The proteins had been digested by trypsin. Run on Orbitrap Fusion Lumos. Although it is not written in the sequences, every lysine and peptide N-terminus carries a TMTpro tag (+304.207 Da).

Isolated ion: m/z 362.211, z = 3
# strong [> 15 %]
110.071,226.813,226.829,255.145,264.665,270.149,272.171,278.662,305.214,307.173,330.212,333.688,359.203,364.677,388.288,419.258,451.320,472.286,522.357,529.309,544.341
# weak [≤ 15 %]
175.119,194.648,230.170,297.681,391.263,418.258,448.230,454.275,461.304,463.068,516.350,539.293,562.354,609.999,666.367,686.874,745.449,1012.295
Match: NHGLSPR 99%
Formula: C40[13C]7H78N14[15N]2O13 | Share of listed intensity explained: 67% | Backbone bonds with an ion: 6 of 6
Assignments:
* 529.309 = y5
* 419.258 = b1
* 305.214 = intact tag
* 110.071 = imm H
* 255.145 = y2-NH3
* 359.203 = y3
* 278.662 = b2++
* 270.149 = b2-NH3++
* 472.286 = y4
* 307.173 = b3++
* 272.171 = y2
* 333.688 = y6++
* 175.119 = y1
* 391.263 = a1
* 666.367 = y6
* 539.293 = b2-NH3
* 454.275 = y4-H2O